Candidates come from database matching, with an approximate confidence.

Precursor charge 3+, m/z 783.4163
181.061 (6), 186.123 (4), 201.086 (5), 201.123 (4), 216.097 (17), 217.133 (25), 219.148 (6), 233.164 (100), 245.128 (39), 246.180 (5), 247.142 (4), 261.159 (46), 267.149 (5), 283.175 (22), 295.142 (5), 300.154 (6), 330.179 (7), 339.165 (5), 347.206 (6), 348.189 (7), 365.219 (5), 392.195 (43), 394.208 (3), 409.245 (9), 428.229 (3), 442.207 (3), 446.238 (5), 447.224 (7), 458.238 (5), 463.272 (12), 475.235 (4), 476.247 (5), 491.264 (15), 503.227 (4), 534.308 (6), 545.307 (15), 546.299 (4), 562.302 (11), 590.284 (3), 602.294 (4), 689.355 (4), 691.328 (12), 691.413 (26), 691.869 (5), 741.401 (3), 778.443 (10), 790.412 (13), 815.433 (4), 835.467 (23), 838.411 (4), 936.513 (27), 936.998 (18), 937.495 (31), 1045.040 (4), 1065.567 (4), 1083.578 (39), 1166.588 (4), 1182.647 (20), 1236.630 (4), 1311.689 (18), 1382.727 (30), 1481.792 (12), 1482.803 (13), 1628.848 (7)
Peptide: FLSQPFFVAEVFTGSPGKYVK 99%
Elemental formula: C115H166N24O29
Monoisotopic mass: 2347.2253 Da
Matched intensity: 87%
Cleavages seen: 15 of 20
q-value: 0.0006
Residues whose order the peaks leave open: F1-L2, P5-F6, P16-K18, V20-K21
Ion assignments: 233.164 = a(2)+, 261.159 = b(2)+, 392.195 = internal PFF, 1083.578 = y(10)+, 245.128 = internal PF, 937.495 = y(17)++ isotope, 1382.727 = y(13)+, 936.513 = y(9)+, 691.413 = y(6)+, 217.133 = internal PF-CO, 835.467 = y(8)+, 283.175 = internal PGK, 1182.647 = y(11)+, 1311.689 = y(12)+, 936.998 = y(17)++, 216.097 = internal SQ, 491.264 = internal PFFV, 545.307 = internal PGKYV, 1482.803 = y(14)+ isotope, 1481.792 = y(14)+, 562.302 = internal PFFVA, 778.443 = y(7)+, 409.245 = y(3)+, 447.224 = internal FVAE, 1628.848 = y(15)+, 348.189 = b(3)+, 330.179 = b(3)-H2O+, 300.154 = internal VAE, 219.148 = internal FV-CO, 446.238 = internal PGKY, 201.086 = internal AE, 476.247 = b(4)+, 295.142 = internal FF, 458.238 = b(4)-H2O+, 691.869 = y(13)++, 246.180 = y(2)+, 267.149 = internal FF-CO, 1065.567 = y(10)-H2O+, 247.142 = internal FV, 1166.588 = b(10)+, 201.123 = internal LS, 186.123 = internal GK, 741.401 = y(14)++, 394.208 = internal FFV

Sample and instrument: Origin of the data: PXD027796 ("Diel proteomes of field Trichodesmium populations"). Experimental condition: organism: Trichodesmium; material: colonies of mixed morphology; setting: open ocean surface, subtropical Atlantic; extract: SDS protein extract, tryptic digest. Proteolysis: trypsin. Source instrument: Q Exactive HF.